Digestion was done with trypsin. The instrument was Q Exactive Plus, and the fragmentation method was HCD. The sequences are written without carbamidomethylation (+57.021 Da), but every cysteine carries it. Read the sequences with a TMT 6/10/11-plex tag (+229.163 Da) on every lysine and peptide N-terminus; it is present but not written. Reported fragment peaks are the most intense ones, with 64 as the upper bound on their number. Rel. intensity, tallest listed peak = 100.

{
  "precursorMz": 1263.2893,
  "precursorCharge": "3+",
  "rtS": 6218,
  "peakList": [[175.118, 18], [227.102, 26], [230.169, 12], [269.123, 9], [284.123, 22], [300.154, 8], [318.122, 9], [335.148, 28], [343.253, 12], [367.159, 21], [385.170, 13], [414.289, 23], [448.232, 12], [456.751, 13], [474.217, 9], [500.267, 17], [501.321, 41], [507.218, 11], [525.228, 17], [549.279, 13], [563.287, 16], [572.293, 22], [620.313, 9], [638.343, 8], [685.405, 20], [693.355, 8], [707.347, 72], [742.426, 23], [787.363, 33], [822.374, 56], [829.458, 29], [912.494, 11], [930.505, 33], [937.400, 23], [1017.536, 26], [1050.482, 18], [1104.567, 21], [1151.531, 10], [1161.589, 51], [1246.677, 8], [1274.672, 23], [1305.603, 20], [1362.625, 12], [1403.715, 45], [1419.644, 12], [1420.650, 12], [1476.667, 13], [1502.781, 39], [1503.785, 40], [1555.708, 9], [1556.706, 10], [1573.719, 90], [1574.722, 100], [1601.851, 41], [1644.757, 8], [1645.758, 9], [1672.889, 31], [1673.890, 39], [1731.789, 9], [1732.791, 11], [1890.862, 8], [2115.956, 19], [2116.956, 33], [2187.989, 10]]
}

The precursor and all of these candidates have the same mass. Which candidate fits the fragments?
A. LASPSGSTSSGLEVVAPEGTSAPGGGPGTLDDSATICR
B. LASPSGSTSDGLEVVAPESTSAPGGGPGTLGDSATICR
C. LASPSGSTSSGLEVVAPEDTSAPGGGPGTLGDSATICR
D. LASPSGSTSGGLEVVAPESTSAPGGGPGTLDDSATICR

Choice A (LASPSGSTSSGLEVVAPEGTSAPGGGPGTLDDSATICR). For the b and y ions, the match counts are 34 for A, 15 for B, 23 for C and 26 for D.

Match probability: 0.99
Assignments: 1574.722 [y16 iso1] | 1573.719 [y16] | 707.347 [y6] | 822.374 [y7] | 1161.589 [b11] | 1403.715 [b13] | 501.321 [b3] | 1601.851 [b15] | 1503.785 [b14 iso1] | 1673.890 [b16 iso1] | 1502.781 [b14] | 930.505 [b8] | 787.363 [y16++] | 2116.956 [y22 iso1] | 1672.889 [b16] | 829.458 [b7] | 335.148 [y2] | 227.102 [internal PE] | 1017.536 [b9] | 937.400 [y8] | 1274.672 [b12] | 414.289 [b2] | 742.426 [b6] | 284.123 [internal PEG] | 1104.567 [b10] | 1305.603 [y12] | 685.405 [b5] | 2115.956 [y22] | 175.118 [y1] | 1050.482 [y9] | 1476.667 [y15] | 549.279 [y4] | 385.170 [internal PEGT] | 1362.625 [y13] | 448.232 [y3] | 1420.650 [y14 iso1] | 343.253 [b1] | 1419.644 [y14] | 230.169 [tag ion] | 912.494 [b8-H2O] | 1732.791 [y18 iso1] | 1556.706 [y16-NH3] | 1151.531 [y10] | 1645.758 [y17 iso1] | 620.313 [y5] | 318.122 [y2-NH3] | 1555.708 [y16-H2O] | 1731.789 [y18] | 269.123 [internal PGGG] | 1644.757 [y17] | 300.154 [internal GLE] | 1246.677 [a12]